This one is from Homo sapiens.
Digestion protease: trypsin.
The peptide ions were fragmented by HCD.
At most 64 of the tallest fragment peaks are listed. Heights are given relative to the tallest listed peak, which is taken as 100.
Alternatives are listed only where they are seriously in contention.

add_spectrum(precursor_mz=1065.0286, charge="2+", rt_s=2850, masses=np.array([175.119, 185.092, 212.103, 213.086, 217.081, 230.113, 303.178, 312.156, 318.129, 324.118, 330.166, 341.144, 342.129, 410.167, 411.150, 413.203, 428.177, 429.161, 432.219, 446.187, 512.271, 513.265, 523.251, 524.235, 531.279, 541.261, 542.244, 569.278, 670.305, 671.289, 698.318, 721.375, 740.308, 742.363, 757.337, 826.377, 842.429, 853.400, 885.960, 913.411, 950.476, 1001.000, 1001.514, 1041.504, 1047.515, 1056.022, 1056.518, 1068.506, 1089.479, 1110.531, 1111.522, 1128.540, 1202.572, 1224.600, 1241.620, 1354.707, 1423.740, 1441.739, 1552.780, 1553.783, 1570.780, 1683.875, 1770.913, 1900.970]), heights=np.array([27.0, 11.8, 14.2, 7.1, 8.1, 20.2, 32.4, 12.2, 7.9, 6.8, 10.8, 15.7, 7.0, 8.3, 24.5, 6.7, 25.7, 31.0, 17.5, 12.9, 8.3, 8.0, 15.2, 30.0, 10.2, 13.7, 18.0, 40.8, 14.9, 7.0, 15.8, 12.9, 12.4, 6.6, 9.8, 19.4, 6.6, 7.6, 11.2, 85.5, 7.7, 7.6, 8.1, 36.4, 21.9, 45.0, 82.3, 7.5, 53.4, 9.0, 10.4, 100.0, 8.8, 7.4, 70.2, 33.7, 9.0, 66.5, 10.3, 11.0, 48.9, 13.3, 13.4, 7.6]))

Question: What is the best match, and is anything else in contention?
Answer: QTESLESLLSKSQEHEQR (0.99)

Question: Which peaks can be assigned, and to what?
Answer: 175.12 is y1 | 212.10 is b2-H2O | 213.09 is b2-NH3 | 217.08 is int(ES) | 230.11 is b2 | 303.18 is y2 | 312.16 is int(ESL-H2O) | 318.13 is int(TES) | 330.17 is int(ESL) | 341.14 is b3-H2O | 342.13 is b3-NH3 | 428.18 is b4-H2O | 429.16 is b4-NH3 | 432.22 is y3 | 446.19 is b4 | 541.26 is b5-H2O | 542.24 is b5-NH3 | 569.28 is y4 | 670.31 is b6-H2O | 671.29 is b6-NH3 | 698.32 is y5 | 721.38 is y12++ | 757.34 is b7-H2O | 826.38 is y6 | 842.43 is y14++ | 885.96 is y15++ | 913.41 is y7 | 950.48 is y16++ | 1001.00 is y17++ | 1001.51 is b9 | 1041.50 is y8 | 1056.02 is precursor-H2O++ | 1056.52 is precursor-NH3++ | 1110.53 is y9-H2O | 1111.52 is y9-NH3 | 1128.54 is y9 | 1224.60 is y10-NH3 | 1241.62 is y10 | 1354.71 is y11 | 1423.74 is y12-H2O | 1441.74 is y12 | 1552.78 is y13-H2O | 1553.78 is y13-H2O isotope | 1570.78 is y13 | 1683.88 is y14 | 1770.91 is y15

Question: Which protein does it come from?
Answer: Cytoskeleton-associated protein 4 (CKAP4, Q07065), residues 430 to 447.

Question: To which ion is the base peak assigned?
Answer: The signal at m/z 1128.540 corresponds to y9, namely the last 9 residues (SKSQEHEQR), charge 1+.

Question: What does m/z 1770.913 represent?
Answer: The annotation at m/z 1770.913 is y15, which stands for the last 15 residues (SLESLLSKSQEHEQR), charge 1+.

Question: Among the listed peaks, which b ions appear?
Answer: b2, b4 and b9.